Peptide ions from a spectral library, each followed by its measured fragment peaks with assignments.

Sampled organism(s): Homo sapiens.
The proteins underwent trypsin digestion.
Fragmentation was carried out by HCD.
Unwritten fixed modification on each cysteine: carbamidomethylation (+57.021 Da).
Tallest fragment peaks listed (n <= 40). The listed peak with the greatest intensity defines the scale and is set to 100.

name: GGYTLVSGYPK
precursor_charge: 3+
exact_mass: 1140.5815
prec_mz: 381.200
masses: [115.051, 120.081, 127.087, 129.102, 130.086, 136.076, 147.113, 183.113, 187.144, 189.592, 193.097, 193.465, 215.139, 221.092, 226.155, 228.134, 237.123, 244.165, 247.108, 265.118, 278.113, 304.127, 308.124, 311.171, 316.129, 333.155, 346.176, 361.150, 379.161, 407.229, 429.212, 446.240, 447.220, 464.250, 474.235, 476.273, 492.245, 551.282, 650.350, 662.351]
heights: [4, 5, 4, 17, 7, 77, 18, 5, 8, 5, 9, 3, 4, 3, 17, 4, 5, 100, 9, 5, 8, 5, 4, 4, 3, 3, 5, 28, 16, 8, 8, 8, 4, 20, 11, 4, 4, 54, 7, 6]
ann: ["b2", null, null, "y1-H2O", "y1-NH3", "immonium Y", "y1", null, "TL-CO internal", null, "GY-CO internal", null, "TL internal", "GY internal", "y2-H2O", null, "YT-CO internal", "y2", "YT-H2O internal", "YT internal", "b3", null, "SGY internal", null, null, null, null, "b4-H2O", "b4", "y3", null, "y4-H2O", "y4-NH3", "y4", "b5-H2O", null, "b5", "y5", "y6", null]
Reliability: confident